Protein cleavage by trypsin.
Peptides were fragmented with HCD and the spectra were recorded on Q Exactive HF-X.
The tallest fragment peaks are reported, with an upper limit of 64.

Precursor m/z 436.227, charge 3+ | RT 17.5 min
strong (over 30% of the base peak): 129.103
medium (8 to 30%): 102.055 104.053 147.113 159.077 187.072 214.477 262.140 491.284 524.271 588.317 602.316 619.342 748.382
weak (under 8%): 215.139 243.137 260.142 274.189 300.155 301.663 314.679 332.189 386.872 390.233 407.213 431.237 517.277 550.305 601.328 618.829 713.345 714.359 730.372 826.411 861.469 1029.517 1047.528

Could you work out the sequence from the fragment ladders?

The precursor at m/z 436.227, charge 3+, has a neutral mass of 1305.659 Da.

With water plus a proton (19.018) as the starting point, the y ladder from the C-terminus reads:
y1 147.113: +128.095 = K
y2 262.140: +115.027 = D
y3 390.233: +128.093 = K
y4 491.284: +101.051 = T
y5 619.342: +128.058 = Q
y6 748.382: +129.040 = E
y7 861.469: +113.087 = L/I
y9 1047.528: +186.059 = a gap that fits A + D, or E + G (order open)
Subtracting the last y ion from MH+: 259.14 = a gap that fits K + M (order open)

Together the steps give <gap 259.14><gap 186.059>LEQTKDK, with each open stretch written as its mass. Read L as L or I.

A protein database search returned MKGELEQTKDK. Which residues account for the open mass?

259.14 = MK (calculated 259.135)
186.059 = GE (calculated 186.064)
Peptide mass: 1305.660 Da (calculated).

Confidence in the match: confident, 99%
Peaks accounted for: imm. E = 102.055, imm. M = 104.053, y1-H2O = 129.103, y1 = 147.113, internal-GE-CO = 159.077, internal-GE = 187.072, b2 = 260.142, y2 = 262.140, internal-GEL = 300.155, y5-NH3²⁺ = 301.663, y3 = 390.233, y7²⁺ = 431.237, y4 = 491.284, y9²⁺ = 524.271, y10²⁺ = 588.317, y5-H2O = 601.328, y5-NH3 = 602.316, y5 = 619.342, y6-H2O = 730.372, y6 = 748.382, y7 = 861.469, y9-H2O = 1029.517, y9 = 1047.528